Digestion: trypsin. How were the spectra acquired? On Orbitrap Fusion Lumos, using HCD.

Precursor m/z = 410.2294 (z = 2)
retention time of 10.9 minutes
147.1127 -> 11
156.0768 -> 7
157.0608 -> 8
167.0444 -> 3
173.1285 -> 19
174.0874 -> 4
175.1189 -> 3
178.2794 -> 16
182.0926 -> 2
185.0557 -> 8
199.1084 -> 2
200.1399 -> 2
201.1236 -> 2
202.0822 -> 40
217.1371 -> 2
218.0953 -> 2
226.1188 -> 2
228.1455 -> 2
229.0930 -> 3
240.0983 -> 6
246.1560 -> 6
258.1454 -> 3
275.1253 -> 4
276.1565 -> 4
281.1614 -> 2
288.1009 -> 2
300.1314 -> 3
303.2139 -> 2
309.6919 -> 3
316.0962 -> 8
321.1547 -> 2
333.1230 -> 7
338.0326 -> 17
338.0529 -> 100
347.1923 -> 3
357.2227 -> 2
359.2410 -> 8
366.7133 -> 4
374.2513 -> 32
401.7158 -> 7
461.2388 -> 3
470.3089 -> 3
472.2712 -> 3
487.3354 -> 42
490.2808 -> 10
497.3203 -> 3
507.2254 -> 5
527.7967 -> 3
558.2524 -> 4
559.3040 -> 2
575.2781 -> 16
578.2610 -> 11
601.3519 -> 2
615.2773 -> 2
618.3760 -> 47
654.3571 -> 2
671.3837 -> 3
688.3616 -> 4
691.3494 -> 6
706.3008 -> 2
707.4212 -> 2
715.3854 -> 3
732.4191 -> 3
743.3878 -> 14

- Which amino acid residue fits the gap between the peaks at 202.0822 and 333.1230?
  A residue mass of 131.0405, that of methionine (M), matches the observed gap of 131.0408.

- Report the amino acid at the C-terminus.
  Lysine, written K.

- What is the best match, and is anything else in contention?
  - SNMLARK - confident

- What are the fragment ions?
  618.3760 y5
487.3354 y4
202.0822 b2
374.2513 y3
147.1127 y1
185.0557 b2-NH3
316.0962 b3-NH3
333.1230 b3
401.7158 precursor-NH3++
174.0874 a2
366.7133 y6++
309.6919 y5++
732.4191 y6
470.3089 y4-NH3
715.3854 y6-NH3
472.2712 internal MLAR
601.3519 y5-NH3
303.2139 y2
228.1455 internal AR
357.2227 y3-NH3

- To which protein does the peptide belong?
  DmX-like protein 2 (DMXL2, Q8TDJ6, Homo sapiens), residues 1303 to 1309.

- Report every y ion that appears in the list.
  y1, y2, y3, y4, y5 and y6.

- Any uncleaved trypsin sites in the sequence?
  Missed sites: 1, after R6.